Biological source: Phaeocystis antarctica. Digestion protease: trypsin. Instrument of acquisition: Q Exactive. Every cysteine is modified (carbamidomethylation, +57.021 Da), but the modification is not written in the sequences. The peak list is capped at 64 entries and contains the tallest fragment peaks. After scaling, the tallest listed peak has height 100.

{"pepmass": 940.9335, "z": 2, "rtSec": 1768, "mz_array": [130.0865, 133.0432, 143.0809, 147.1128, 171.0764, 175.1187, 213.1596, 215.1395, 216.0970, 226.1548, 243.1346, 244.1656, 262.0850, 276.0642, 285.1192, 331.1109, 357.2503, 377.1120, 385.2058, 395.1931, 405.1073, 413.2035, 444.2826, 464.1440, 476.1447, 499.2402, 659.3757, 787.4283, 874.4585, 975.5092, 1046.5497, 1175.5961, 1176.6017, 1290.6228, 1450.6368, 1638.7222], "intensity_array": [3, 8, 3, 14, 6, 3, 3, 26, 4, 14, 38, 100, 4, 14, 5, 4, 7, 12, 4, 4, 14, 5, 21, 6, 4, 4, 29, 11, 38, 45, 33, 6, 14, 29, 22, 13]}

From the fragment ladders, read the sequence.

Precursor m/z = 940.9335, charge = 2+, neutral mass = 1879.852 Da.

We read the y series from the C-terminus, starting from water plus a proton (19.018):
y1 147.1128: +128.0950 = K
y2 244.1656: +97.0528 = P
y3 357.2503: +113.0847 = L/I
y4 444.2826: +87.0323 = S
y6 659.3757: +215.0931 = a gap (could be N + T, or Q + S, in either order)
y7 787.4283: +128.0526 = Q
y8 874.4585: +87.0302 = S
y9 975.5092: +101.0507 = T
y10 1046.5497: +71.0405 = A
y11 1175.5961: +129.0464 = E
y12 1290.6228: +115.0267 = D
y13 1450.6368: +160.0140 = C(+57.02)
y15 1638.7222: +188.0854 = a gap (could be S + T, in either order)
Subtracting the last y ion from MH+: 242.14 = a gap (could be E + L/I, or K + N, in either order)

The steps fix [242.14 Da][188.0854 Da]CDEATSQ[215.0931 Da]SLPK, where a mass stands for residues that they leave open. Mass does not tell L from I, so L stands for either.

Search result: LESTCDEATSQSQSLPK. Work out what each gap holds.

242.14 = LE (calculated 242.127)
188.0854 = ST (calculated 188.080)
215.0931 = SQ (calculated 215.091)
The whole peptide comes to 1879.847 Da, against 1879.852 measured.

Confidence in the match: 99%
Explained peaks: 130.0865 y1-NH3+ | 133.0432 imm C(cam) | 147.1128 y1+ | 215.1395 a2+ | 216.0970 int(SQ) | 226.1548 y2-H2O+ | 243.1346 b2+ | 244.1656 y2+ | 262.0850 int(TC) | 276.0642 int(CD) | 357.2503 y3+ | 377.1120 int(TCD) | 405.1073 int(CDE) | 413.2035 b4-H2O+ | 444.2826 y4+ | 464.1440 int(STCD) | 476.1447 int(CDEA) | 659.3757 y6+ | 787.4283 y7+ | 874.4585 y8+ | 975.5092 y9+ | 1046.5497 y10+ | 1175.5961 y11+ | 1290.6228 y12+ | 1450.6368 y13+ | 1638.7222 y15+